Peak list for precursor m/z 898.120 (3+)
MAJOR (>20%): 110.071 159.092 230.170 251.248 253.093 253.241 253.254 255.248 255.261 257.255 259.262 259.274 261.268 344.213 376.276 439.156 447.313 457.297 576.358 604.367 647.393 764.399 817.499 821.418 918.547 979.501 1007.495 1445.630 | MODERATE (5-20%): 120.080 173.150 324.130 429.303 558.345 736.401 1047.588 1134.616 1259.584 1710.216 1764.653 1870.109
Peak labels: 376.276 -> y1 +K[TMT6plex]; 447.313 -> y2 +A; 576.358 -> y3 +E; 647.393 -> y4 +A; 817.499 -> y6 +GL; 918.547 -> y7 +T; 1047.588 -> y8 +E; 1134.616 -> y9 +S; 344.213 -> b1 +[TMT6plex]-N; 457.297 -> b2 +L; 604.367 -> b3 +F; 764.399 -> b4 +C[Carbamidomethyl]; 821.418 -> b5 +G; 1007.495 -> b6 +W; 1259.584 -> b8 +HD; 558.345 -> y3-H2O; 429.303 -> a2; 736.401 -> a4; 979.501 -> a6; 253.093 -> internal-HD; 324.130 -> internal-HDA; 439.156 -> internal-HDAD; 110.071 -> imm. H; 120.080 -> imm. F; 159.092 -> imm. W; 230.170 -> whole tag
ID: [TMT6plex]-NLFC[Carbamidomethyl]GWHDADLSETGLAEAK[TMT6plex]
Reliability: 99%
PTMs: a TMT 6/10/11-plex tag on the N-terminus, carbamidomethylation on C4 and a TMT 6/10/11-plex tag on K20; Monoisotopic mass: 2691.3368 Da; Share of listed intensity explained: 62%; Cleavages seen: 15 of 19; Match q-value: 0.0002; Measured neutral mass: 2691.338 Da

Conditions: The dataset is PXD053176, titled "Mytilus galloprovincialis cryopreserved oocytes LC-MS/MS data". Taxon: Mytilus galloprovincialis. Recorded for this sample: material: oocytes; multiplexed conditions: seawater control, DMSO 1.5 M, ethylene glycol 1.5 M, each cryoprotectant with flash freezing or monitored slow freezing; fraction: 5. Proteins were proteolysed with trypsin. Which instrument? LTQ Orbitrap Elite.